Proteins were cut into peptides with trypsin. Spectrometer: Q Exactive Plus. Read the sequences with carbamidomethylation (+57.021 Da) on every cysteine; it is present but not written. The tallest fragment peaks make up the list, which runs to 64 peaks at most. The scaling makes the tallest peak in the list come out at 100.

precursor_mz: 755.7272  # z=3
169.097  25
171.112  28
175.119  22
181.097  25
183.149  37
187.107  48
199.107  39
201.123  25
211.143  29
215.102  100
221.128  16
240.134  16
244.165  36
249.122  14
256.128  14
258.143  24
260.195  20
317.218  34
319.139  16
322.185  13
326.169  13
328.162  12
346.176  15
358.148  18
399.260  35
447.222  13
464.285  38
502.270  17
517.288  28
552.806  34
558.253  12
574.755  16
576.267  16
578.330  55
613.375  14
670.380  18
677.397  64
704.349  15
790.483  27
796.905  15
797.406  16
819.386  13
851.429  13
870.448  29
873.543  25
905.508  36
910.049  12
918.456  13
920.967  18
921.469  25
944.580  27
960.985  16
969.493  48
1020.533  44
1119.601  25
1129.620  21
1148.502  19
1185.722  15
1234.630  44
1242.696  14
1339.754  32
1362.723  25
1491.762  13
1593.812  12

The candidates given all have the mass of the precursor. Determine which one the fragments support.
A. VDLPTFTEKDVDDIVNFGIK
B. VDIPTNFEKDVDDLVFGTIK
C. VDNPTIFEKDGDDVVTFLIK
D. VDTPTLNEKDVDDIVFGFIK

Answer: A

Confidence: confident
Identified fragments: 171.112 int GI | 181.097 int PT-H2O | 183.149 int LP-CO | 187.107 a(2)+ | 199.107 int PT | 211.143 int LP | 215.102 b(2)+ | 221.128 int TF-CO | 240.134 int EK-H2O | 249.122 int TF | 258.143 int EK | 260.195 y(2)+ | 317.218 y(3)+ | 319.139 int NFG | 326.169 int DLP | 328.162 int PTF-H2O | 346.176 int PTF | 447.222 int PTFT | 464.285 y(4)+ | 576.267 int PTFTE | 578.330 y(5)+ | 677.397 y(6)+ | 790.483 y(7)+ | 796.905 y(14)++ | 797.406 y(14)++ M+1 | 870.448 y(15)++ | 905.508 y(8)+ | 920.967 y(16)++ | 921.469 y(16)++ M+1 | 960.985 y(17)-NH3++ | 969.493 y(17)++ | 1020.533 y(9)+ | 1119.601 y(10)+ | 1234.630 y(11)+ | 1362.723 y(12)+ | 1491.762 y(13)+